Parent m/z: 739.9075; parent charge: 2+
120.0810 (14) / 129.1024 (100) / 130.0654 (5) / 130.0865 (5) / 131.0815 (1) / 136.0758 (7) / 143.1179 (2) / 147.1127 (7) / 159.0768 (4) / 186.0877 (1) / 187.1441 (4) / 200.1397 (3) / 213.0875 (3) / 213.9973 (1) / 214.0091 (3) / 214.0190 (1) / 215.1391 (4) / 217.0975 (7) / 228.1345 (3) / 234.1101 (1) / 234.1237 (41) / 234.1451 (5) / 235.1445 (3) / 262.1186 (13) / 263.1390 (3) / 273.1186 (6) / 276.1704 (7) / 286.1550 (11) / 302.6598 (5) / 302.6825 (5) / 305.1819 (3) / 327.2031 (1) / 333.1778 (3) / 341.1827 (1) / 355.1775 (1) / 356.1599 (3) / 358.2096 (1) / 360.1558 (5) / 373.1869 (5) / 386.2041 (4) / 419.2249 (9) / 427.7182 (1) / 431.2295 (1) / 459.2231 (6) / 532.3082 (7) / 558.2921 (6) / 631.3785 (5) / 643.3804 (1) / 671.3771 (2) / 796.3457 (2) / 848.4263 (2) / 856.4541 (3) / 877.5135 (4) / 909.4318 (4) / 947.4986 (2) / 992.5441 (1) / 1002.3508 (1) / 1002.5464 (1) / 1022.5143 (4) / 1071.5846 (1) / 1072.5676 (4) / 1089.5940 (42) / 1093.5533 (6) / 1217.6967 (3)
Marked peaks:
mz,ion
120.0810,imm F
129.1024,y1-H2O
130.0865,y1-NH3
131.0815,internal AS-CO
147.1127,y1
159.0768,internal AS
186.0877,internal NA
200.1397,internal LN-CO
213.0875,internal PD
228.1345,internal LN
234.1237,a2
234.1451,y2
262.1186,b2
273.1186,internal NAS
276.1704,internal FK
305.1819,y3
327.2031,internal VLN
341.1827,internal KPD
360.1558,internal PDF
373.1869,b3-NH3
386.2041,internal LNAS
419.2249,y4
459.2231,internal PDFV
532.3082,y5
558.2921,internal PDFVV
631.3785,y6
671.3771,internal PDFVVL
848.4263,b7
877.5135,y8
947.4986,b8
992.5441,y9
1071.5846,y10-H2O
1072.5676,y10-NH3
1089.5940,y10
1217.6967,y11
Assignment: NFKPDFVVLNASK, probability 99%
Formula: C69H107N17O19; Intensity explained: 77%; Backbone bonds with an ion: 10 of 12; Order taken from the database: N1-F2, F6-V7

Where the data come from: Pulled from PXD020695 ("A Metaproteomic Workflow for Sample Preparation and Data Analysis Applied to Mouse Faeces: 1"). Methodological study of metaproteomics on mouse faeces, assessing sample preparation (with or without low speed centrifugation to remove debris) and data analysis strategies such as metagenome-derived versus single-organism databases and one- versus two-step searches. Metaproteome results are compared with metagenome taxonomy and function. Peptides were produced with trypsin as the protease. The instrument was Q Exactive HF, and the fragmentation method was HCD.